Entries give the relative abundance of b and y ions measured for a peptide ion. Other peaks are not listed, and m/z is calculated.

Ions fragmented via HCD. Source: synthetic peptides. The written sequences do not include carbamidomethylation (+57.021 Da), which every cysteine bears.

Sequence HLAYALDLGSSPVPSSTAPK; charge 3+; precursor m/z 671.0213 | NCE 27
147.113 5 y1
243.129 3 b4(2+)
244.166 12 y2
251.150 11 b2
315.203 2 y3
322.187 3 b3
335.190 5 b6(2+)
344.187 27 y7(2+)
392.703 13 b7(2+)
393.721 2 y8(2+)
442.248 21 y9(2+)
449.245 15 b8(2+)
477.756 22 b9(2+)
485.251 4 b4
485.764 9 y10(2+)
503.282 2 y5
556.288 24 b5
557.791 2 y12(2+)
590.314 4 y6
662.848 9 b13(2+)
669.372 20 b6
671.846 47 y14(2+)
687.367 86 y7
763.907 3 y16(2+)
784.399 74 b7
786.436 12 y8
883.488 100 y9
897.483 13 b8
954.504 12 b9
970.520 14 y10
1041.536 7 b10
1057.552 8 y11
1114.574 13 y12
1128.568 8 b11
1324.690 3 b13

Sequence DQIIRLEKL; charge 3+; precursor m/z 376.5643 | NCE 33
132.102 54 y1
244.093 41 b2
260.197 27 y2
329.716 60 y5(2+)
386.258 100 y6(2+)
389.239 8 y3
442.800 20 y7(2+)
502.324 6 y4
658.425 57 y5
771.509 56 y6

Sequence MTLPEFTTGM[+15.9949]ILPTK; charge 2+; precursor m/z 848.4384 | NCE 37
147.113 18 y1
233.095 24 b2
248.160 17 y2
345.213 100 y3
346.180 5 b3
458.297 26 y4
571.381 6 y5
675.852 5 y12(2+)
718.417 1 y6
775.438 10 y7
876.486 11 y8
977.534 15 y9
1124.602 13 y10
1253.645 7 y11
1350.697 10 y12
1351.664 3 b12

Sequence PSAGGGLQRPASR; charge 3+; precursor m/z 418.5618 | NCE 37
167.098 1 y3(2+)
175.119 29 y1
185.092 12 b2
215.624 2 y4(2+)
256.129 3 b3
262.151 4 y2
293.675 1 y5(2+)
333.188 3 y3
357.704 2 y6(2+)
430.241 54 y4
442.757 3 y8(2+)
471.267 8 y9(2+)
496.767 1 b11(2+)
499.778 24 y10(2+)
535.297 39 y11(2+)
540.283 2 b12(2+)
578.813 100 y12(2+)
586.342 1 y5
714.401 1 y6
824.437 3 b9
921.490 1 b10
998.549 1 y10

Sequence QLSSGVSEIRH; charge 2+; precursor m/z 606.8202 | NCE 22
156.077 27 y1
242.150 37 b2
312.178 14 y2
329.182 9 b3
399.217 5 y7(2+)
416.214 4 b4
425.262 10 y3
442.733 4 y8(2+)
486.249 18 y9(2+)
529.285 13 b10(2+)
542.791 6 y10(2+)
554.305 8 y4
572.304 8 b6
641.337 50 y5
740.405 9 y6
797.426 18 y7
884.458 30 y8
901.463 6 b9
971.490 100 y9
1057.564 20 b10

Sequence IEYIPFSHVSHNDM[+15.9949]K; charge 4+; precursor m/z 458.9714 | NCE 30
147.113 6 y1
243.134 30 b2
294.148 26 y2
328.484 1 y8(3+)
330.642 1 y5(2+)
374.158 1 y6(2+)
406.197 7 b3
423.692 3 y7(2+)
438.868 40 y11(3+)
476.563 1 y12(3+)
492.222 7 y8(2+)
519.281 1 b4
523.218 7 y4
535.738 21 y9(2+)
609.272 19 y10(2+)
657.798 100 y11(2+)
660.277 4 y5
714.340 8 y12(2+)
747.309 18 y6
846.377 8 y7
983.436 2 y8
1070.468 6 y9

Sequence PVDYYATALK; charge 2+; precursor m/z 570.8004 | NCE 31
147.113 41 y1
197.128 52 b2
260.197 13 y2
312.155 39 b3
331.234 12 y3
432.282 11 y4
475.219 15 b4
503.319 12 y5
666.382 26 y6
829.445 25 y7
944.472 100 y8
1043.541 39 y9

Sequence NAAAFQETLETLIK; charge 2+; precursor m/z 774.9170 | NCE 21
147.113 22 y1
186.087 70 b2
257.124 94 b3
260.197 14 y2
328.162 95 b4
373.281 11 y3
474.329 24 y4
475.230 34 b5
537.806 3 y9(2+)
603.289 13 b6
603.371 16 y5
611.340 15 y10(2+)
646.858 6 y11(2+)
682.377 46 y12(2+)
716.455 13 y6
717.896 10 y13(2+)
732.331 11 b7
817.503 29 y7
833.379 5 b8
946.546 48 y8
1074.604 69 y9
1176.553 4 b11
1221.672 100 y10
1289.637 3 b12
1292.710 76 y11
1363.747 30 y12
1402.721 8 b13

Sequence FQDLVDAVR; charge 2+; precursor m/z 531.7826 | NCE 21
175.119 4 y1
274.187 2 y2
276.134 56 b2
345.224 4 y3
391.161 18 b3
458.248 10 y8(2+)
460.251 18 y4
504.245 10 b4
559.320 24 y5
603.314 5 b5
672.404 16 y6
718.341 2 b6
787.431 100 y7
888.446 1 b8
915.489 2 y8

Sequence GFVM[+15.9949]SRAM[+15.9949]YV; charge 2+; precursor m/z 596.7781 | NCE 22
118.086 4 y1
205.097 28 b2
281.150 70 y2
304.166 31 b3
383.189 1 b7(2+)
428.185 11 y3
445.199 6 y7(2+)
451.201 20 b4
456.707 35 b8(2+)
494.733 100 y8(2+)
499.222 9 y4
538.233 100 b5
538.239 100 b9(2+)
568.267 14 y9(2+)
655.323 11 y5
694.334 16 b6
742.355 43 y6
765.371 15 b7
889.391 67 y7
912.407 74 b8
988.459 23 y8
1075.470 7 b9

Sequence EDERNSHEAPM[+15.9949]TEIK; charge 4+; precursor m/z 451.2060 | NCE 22
147.113 10 y1
245.077 1 b2
245.647 3 y4(2+)
260.197 24 y2
356.816 9 b9(3+)
367.691 13 y6(2+)
389.167 5 b10(3+)
389.239 14 y3
403.210 1 y7(2+)
424.868 6 y11(3+)
434.681 3 b7(2+)
490.287 65 y4
499.202 9 b8(2+)
519.916 4 y13(3+)
534.721 100 b9(2+)
558.258 5 y14(3+)
583.247 12 b10(2+)
637.323 6 y5
656.765 7 b11(2+)
707.289 1 b12(2+)
734.375 3 y6
771.810 1 b13(2+)
1068.434 1 b9